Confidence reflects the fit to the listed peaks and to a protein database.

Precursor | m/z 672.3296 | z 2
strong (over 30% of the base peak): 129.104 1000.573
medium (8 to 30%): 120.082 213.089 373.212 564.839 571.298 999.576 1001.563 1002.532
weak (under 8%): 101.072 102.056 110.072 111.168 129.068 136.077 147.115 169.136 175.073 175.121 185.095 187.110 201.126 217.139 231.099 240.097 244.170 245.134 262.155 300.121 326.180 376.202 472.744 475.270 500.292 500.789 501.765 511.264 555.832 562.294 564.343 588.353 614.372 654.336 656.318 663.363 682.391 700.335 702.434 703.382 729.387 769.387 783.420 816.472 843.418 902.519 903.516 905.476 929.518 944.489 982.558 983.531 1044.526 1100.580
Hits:
#1 DSPDSLENIPEK	0.75
#2 anything else	0.25
Precursor neutral mass: 1342.645 Da
What each peak is: y1+ (147.115), y3+ (373.212), y6+ (729.387), y9+ (1044.526), y10++ (571.298), b3+ (300.121), y1-H2O+ (129.104), y10-H2O++ (562.294), a2+ (175.073), E immonium (102.056)

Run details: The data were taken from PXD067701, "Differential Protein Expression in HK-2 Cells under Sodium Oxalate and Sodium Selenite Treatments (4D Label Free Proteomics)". Origin (species): Homo sapiens. Protease: trypsin. Recorded with HCD fragmentation (instrument: Q Exactive).